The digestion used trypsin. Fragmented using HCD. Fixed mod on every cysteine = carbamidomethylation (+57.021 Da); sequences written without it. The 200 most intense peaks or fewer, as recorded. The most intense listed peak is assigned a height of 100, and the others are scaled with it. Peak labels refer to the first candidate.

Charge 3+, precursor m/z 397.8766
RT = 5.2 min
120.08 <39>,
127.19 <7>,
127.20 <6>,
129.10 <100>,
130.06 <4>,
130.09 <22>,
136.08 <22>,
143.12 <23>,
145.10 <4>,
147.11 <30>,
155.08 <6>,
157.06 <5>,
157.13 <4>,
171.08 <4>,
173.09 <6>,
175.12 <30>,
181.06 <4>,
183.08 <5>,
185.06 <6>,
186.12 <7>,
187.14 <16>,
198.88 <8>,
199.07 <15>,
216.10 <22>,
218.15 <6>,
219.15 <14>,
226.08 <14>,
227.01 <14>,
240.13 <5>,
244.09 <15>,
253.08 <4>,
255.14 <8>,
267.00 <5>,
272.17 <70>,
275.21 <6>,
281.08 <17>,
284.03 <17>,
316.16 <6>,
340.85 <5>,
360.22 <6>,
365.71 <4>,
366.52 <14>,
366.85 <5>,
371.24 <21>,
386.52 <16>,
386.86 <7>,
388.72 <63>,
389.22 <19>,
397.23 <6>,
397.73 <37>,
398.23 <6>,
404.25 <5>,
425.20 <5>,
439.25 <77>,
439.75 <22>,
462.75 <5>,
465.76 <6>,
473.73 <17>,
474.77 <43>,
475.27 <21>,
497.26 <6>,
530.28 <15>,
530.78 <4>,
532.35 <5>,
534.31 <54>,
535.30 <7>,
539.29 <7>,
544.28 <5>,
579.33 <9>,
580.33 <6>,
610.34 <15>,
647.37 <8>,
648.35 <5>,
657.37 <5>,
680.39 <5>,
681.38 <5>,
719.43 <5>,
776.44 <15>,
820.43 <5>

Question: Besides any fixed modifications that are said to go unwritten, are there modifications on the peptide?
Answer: No, none to report.

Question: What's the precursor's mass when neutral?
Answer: The neutral mass is 1190.608 Da, from (m/z − 1.00728) × 3.

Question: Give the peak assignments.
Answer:
175.12 y1 +R
272.17 y2 +P
371.24 y3 +V
186.12 y3^2
534.31 y4 +Y
719.43 y6 +GK
360.22 y6^2
776.44 y7 +G
388.72 y7^2
439.25 y8^2 +T
474.77 y9^2 +A
539.29 y10^2 +E
244.09 b2 +NE
255.14 y2-17
465.76 y9-18^2
530.28 y10-18^2
226.08 b2-18
216.10 a2
145.10 int AT-28
155.08 int AT-18
173.09 int AT
136.08 Y immonium
439.75 y8^2 isotope
475.27 y9^2 isotope
530.78 y10-18^2 isotope
535.30 y4 isotope

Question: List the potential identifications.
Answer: NEATGGKYVPR
Certainty: 0.99

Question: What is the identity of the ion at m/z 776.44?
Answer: m/z 776.44, ion y7, the last 7 residues (GGKYVPR), charge 1+.

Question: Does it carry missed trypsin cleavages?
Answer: Number missed: 1, directly after K7.

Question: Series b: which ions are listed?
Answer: b2.

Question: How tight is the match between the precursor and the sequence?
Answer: A theoretical m/z of 397.8754 puts the error at +3.0 ppm.